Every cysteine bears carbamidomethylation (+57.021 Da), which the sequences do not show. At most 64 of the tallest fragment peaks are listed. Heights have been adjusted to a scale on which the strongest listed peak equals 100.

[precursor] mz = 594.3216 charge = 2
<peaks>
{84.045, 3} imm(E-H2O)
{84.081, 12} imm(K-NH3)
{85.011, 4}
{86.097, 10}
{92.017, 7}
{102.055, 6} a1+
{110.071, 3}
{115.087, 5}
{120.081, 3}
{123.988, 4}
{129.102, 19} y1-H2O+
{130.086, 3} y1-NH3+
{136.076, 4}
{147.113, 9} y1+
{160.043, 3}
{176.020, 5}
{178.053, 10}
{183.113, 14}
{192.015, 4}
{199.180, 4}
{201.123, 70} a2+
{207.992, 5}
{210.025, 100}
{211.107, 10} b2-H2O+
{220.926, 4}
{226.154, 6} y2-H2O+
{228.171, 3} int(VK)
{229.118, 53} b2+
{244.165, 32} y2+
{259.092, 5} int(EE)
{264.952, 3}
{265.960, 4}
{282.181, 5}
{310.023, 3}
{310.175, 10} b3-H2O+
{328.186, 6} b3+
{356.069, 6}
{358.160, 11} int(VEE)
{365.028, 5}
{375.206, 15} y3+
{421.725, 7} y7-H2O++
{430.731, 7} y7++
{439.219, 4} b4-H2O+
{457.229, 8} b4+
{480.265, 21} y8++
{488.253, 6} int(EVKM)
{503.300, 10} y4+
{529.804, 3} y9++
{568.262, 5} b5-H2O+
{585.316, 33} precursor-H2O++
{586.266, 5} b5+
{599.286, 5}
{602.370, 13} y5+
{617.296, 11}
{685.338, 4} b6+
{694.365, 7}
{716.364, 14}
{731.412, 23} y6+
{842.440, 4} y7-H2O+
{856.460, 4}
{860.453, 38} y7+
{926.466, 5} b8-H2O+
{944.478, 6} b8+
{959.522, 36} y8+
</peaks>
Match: EVVEEVKMPK (99%)
Modified residues: none; Calculated monoisotopic mass: 1186.6268 Da; Precursor error: +1.6 ppm; Intensity explained: 66%; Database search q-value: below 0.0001; Source protein: Protein smoothened (smo, P91682); Observed mass: 1186.629 Da

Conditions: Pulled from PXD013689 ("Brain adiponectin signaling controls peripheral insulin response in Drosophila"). Biological source: Drosophila melanogaster. Sample conditions: material: whole larvae lysate; extract: anti-Myc immunoprecipitation. The protease used was trypsin. The spectra were recorded on Q Exactive.